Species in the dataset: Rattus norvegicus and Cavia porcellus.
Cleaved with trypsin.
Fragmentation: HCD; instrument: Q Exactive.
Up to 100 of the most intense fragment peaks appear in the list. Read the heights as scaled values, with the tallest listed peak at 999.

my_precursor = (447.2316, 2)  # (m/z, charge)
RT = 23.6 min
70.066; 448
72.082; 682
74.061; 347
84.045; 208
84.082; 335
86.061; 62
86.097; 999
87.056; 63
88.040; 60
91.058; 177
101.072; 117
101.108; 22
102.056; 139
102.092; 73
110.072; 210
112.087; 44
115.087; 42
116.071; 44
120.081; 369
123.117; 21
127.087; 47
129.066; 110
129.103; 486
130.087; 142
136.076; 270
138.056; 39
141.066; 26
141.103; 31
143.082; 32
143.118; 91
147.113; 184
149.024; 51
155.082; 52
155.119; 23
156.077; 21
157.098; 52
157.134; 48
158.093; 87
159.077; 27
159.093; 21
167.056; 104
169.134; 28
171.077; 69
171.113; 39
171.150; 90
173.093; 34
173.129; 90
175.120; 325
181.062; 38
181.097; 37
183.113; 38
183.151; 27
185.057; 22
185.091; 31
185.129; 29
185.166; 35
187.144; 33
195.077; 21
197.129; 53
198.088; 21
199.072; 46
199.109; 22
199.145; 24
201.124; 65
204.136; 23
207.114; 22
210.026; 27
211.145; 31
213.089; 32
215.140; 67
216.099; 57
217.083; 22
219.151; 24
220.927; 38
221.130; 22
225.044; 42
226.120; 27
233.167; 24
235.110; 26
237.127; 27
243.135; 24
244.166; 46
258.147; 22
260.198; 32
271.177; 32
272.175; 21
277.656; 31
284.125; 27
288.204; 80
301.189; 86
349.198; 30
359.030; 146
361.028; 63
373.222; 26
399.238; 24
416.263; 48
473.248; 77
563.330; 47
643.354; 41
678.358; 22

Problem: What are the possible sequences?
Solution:
1) TNDFQLR (prob. 0.98)

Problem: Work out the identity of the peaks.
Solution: y1 175.12, y2 288.20, y3 416.26, y4 563.33, y5 678.36, b2 216.10, y1-NH3 158.09, y2-NH3 271.18, y3-NH3 399.24, b2-H2O 198.09, b2-NH3 199.07, a1 74.06, imm. Q-NH3 84.05, imm. L/I 86.10, imm. N 87.06, imm. D 88.04, imm. Q 101.07, imm. R-NH3 112.09, imm. F 120.08

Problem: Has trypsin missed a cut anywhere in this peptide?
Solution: No.

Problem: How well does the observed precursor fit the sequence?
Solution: The m/z should be 447.2274 in theory, so the error is +9.4 ppm.

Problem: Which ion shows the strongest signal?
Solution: You are looking at imm. L/I at m/z 86.097, which corresponds to the immonium ion of leucine or isoleucine.